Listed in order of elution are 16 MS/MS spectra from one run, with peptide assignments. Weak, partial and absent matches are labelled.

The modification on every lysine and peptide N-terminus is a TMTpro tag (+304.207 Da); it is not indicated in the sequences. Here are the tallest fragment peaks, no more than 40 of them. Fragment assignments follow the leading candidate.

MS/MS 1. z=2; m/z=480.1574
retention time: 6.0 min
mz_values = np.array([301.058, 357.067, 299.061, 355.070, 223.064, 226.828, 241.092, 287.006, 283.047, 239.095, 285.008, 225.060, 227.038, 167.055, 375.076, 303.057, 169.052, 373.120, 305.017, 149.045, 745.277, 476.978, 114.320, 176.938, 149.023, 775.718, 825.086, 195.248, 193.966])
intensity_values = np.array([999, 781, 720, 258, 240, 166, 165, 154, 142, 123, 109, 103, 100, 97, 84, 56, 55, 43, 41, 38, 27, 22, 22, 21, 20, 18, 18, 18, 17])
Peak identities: no assignments
First choice: unidentified

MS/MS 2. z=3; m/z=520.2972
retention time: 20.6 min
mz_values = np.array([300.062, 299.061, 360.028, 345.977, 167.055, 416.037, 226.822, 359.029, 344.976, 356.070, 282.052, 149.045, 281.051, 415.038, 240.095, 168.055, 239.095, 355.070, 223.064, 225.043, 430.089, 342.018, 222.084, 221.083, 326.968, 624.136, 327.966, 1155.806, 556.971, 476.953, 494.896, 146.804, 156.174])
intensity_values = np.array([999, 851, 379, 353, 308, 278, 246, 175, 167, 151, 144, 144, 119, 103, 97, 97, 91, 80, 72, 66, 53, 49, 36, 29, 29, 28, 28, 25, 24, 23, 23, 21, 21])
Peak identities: no assignments
First choice: not identified

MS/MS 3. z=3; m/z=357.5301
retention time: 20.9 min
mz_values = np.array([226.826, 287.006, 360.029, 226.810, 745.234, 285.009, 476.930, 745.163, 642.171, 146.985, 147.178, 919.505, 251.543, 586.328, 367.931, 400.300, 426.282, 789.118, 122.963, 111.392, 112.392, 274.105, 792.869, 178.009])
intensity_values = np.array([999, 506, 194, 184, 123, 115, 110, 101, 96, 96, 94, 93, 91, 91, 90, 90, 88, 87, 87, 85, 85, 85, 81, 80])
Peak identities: no assignments
First choice: not identified

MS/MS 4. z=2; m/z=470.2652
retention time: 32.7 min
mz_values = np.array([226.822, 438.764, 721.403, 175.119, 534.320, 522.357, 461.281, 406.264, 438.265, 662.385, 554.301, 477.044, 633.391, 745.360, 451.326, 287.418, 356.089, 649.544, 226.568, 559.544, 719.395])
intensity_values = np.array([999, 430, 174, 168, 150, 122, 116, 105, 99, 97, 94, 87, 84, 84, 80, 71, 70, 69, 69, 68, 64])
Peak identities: no assignments
First choice: unidentified

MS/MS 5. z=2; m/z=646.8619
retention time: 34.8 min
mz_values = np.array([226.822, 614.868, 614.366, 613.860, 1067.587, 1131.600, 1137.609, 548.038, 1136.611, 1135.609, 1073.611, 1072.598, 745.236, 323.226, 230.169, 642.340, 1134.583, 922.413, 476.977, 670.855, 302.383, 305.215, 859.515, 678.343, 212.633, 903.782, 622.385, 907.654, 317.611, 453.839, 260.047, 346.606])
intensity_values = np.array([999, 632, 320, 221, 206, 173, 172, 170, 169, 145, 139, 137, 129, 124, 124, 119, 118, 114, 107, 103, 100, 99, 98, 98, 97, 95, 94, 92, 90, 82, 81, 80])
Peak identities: no assignments
First choice: none found

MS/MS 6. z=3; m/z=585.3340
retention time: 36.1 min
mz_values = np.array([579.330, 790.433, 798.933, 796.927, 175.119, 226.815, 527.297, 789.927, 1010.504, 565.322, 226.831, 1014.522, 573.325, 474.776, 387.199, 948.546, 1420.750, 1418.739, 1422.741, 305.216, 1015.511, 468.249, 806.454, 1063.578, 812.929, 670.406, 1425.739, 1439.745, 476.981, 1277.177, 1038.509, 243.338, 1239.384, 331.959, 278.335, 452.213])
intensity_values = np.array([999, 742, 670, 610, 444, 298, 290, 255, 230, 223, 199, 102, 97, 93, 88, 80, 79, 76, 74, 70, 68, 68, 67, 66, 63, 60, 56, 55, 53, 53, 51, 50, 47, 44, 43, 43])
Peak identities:
m/z 175.119: y1+
m/z 387.199: y3+
m/z 948.546: y5+
m/z 474.776: y5++
m/z 1063.578: y6+
m/z 806.454: b4+
m/z 468.249: b5++
m/z 790.433: b8++
m/z 579.330: precursor-H2O+++
m/z 305.216: tag ion
First choice: MVRDEKPDR
Est. probability: 0.75

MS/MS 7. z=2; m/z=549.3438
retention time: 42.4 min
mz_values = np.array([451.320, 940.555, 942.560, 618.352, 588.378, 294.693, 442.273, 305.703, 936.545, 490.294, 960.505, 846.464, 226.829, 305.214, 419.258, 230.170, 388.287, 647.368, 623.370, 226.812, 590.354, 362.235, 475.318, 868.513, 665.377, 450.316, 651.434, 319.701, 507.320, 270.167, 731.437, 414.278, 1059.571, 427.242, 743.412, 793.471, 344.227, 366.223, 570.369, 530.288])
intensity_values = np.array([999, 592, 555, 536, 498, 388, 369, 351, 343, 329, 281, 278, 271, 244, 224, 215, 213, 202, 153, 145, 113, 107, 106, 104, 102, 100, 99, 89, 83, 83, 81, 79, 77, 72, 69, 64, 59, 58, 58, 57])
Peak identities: no assignments
First choice: none found
Seems to contain ions of: NAQLDNVHK/3 at m/z 549.65, with y1+ 451.320, b2+ 490.294, y2+ 588.378, b3+ 618.352, b4+ 731.437, b5+ 846.464, b6+ 960.505, b7+ 1059.571

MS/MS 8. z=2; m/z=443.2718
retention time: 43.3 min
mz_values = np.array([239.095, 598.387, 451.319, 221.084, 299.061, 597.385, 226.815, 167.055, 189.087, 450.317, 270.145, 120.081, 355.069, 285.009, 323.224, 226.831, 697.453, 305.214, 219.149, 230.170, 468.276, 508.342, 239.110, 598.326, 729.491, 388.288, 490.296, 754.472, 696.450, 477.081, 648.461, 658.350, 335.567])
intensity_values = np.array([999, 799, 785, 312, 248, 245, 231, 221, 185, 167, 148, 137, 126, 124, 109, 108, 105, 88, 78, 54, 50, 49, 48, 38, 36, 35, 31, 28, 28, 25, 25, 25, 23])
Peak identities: no assignments
First choice: unknown

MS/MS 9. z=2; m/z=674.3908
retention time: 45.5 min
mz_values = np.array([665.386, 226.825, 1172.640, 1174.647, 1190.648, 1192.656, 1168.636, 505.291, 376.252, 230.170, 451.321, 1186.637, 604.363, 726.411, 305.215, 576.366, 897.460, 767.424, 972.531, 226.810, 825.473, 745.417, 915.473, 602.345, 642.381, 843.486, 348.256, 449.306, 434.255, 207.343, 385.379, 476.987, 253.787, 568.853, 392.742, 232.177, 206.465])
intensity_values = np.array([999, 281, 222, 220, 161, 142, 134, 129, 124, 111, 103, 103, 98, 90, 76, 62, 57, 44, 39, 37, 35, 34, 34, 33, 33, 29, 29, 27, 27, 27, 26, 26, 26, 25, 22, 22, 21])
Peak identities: no assignments
First choice: no reliable match

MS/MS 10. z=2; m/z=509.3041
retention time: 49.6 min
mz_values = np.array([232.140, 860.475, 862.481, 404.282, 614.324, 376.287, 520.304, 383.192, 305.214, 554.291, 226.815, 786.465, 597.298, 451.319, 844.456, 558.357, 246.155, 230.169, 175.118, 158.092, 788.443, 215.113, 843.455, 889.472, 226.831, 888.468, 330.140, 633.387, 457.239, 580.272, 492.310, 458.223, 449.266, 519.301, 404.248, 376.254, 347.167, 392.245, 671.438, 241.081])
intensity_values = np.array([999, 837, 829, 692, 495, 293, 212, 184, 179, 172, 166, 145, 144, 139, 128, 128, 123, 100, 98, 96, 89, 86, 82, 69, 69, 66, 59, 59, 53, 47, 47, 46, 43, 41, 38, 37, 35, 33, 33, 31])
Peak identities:
m/z 175.118: y1+
m/z 232.140: y2+
m/z 347.167: y3+
m/z 614.324: y6+
m/z 404.282: b1+
m/z 558.357: b3+
m/z 671.438: b4+
m/z 786.465: b5+
m/z 158.092: y1-NH3+
m/z 215.113: y2-NH3+
m/z 330.140: y3-NH3+
m/z 597.298: y6-NH3+
m/z 376.287: a1+
m/z 383.192: PGID internal
m/z 305.214: tag ion
First choice: VPGIDGR
Est. probability: 0.75

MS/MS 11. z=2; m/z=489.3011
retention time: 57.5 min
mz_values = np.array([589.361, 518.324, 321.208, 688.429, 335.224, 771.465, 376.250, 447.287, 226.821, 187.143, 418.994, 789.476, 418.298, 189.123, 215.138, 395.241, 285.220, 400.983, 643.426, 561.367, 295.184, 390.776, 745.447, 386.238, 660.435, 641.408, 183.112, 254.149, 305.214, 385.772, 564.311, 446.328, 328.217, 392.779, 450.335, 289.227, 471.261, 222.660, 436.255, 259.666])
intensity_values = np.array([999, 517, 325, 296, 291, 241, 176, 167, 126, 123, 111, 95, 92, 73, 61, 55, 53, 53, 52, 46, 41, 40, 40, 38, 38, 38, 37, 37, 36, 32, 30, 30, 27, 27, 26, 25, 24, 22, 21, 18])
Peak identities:
m/z 189.123: y2+
m/z 376.250: b1+
m/z 447.287: b2+
m/z 518.324: b3+
m/z 589.361: b4+
m/z 688.429: b5+
m/z 789.476: b6+
m/z 771.465: b6-H2O+
m/z 561.367: a4+
m/z 660.435: a5+
m/z 187.143: TL-CO internal
m/z 215.138: TL internal
m/z 305.214: tag ion
First choice: AAAAVTLG
Est. probability: 0.90
Mods: only the fixed ones
Matched intensity: 63%
Order taken from the database: L7-G8

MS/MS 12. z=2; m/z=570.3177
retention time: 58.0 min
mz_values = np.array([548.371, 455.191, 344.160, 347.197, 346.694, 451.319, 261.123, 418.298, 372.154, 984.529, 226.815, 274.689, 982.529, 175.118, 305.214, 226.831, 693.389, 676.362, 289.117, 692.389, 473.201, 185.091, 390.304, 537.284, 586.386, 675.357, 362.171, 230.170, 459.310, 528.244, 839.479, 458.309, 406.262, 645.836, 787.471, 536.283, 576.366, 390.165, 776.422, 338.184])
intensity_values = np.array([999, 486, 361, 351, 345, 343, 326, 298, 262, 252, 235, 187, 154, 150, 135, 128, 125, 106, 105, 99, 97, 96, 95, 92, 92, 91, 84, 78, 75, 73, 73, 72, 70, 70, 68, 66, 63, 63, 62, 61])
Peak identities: no assignments
First choice: none found

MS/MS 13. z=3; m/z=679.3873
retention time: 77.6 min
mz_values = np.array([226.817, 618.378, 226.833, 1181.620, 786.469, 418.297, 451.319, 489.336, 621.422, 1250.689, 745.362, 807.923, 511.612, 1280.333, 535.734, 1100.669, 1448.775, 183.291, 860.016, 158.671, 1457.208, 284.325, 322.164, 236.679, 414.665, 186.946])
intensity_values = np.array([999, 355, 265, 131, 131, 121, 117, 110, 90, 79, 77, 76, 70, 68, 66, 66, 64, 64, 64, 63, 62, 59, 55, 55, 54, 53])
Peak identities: no assignments
First choice: unidentified

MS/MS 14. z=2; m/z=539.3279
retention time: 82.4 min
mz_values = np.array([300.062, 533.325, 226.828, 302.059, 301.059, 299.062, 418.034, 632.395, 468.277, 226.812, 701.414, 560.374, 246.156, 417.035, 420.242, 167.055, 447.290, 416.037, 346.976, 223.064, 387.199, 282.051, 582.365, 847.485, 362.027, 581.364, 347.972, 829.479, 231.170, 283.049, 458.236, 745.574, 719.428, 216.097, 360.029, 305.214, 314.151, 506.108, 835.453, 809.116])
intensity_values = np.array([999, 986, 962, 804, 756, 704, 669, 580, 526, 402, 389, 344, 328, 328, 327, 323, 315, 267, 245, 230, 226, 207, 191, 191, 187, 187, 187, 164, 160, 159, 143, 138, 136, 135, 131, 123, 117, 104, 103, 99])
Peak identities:
m/z 231.170: y2+
m/z 420.242: b1+
m/z 533.325: b2+
m/z 632.395: b3+
m/z 719.428: b4+
m/z 847.485: b5+
m/z 701.414: b4-H2O+
m/z 829.479: b5-H2O+
m/z 305.214: tag ion
First choice: DLVSQLV
Est. probability: 0.75

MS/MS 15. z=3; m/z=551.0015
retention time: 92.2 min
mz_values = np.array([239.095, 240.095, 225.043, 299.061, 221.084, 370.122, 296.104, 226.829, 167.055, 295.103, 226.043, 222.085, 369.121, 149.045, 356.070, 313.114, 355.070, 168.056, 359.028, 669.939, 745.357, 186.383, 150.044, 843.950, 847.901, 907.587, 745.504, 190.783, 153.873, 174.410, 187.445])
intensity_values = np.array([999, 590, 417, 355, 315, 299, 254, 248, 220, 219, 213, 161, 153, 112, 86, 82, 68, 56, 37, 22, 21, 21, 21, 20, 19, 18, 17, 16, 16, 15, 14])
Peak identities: no assignments
First choice: unidentified

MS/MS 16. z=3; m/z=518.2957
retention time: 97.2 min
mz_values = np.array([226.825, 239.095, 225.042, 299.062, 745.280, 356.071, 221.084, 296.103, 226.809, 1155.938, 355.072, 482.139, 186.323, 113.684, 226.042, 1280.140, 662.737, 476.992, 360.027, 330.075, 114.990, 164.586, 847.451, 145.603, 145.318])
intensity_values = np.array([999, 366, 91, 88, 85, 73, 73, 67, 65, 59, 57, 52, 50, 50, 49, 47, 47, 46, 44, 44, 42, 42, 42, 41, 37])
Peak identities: no assignments
First choice: no reliable match

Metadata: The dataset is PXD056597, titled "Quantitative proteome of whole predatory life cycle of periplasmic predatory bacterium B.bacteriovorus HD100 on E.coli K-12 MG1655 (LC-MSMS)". The sample is from Bdellovibrio bacteriovorus HD100. The sample: strain: HD100 and K-12 MG1655; material: cell pellet; genotype: wild type; medium: Ca/HEPES buffer. Protease used: trypsin. The mass spectrometer used for acquisition was Orbitrap Fusion Lumos.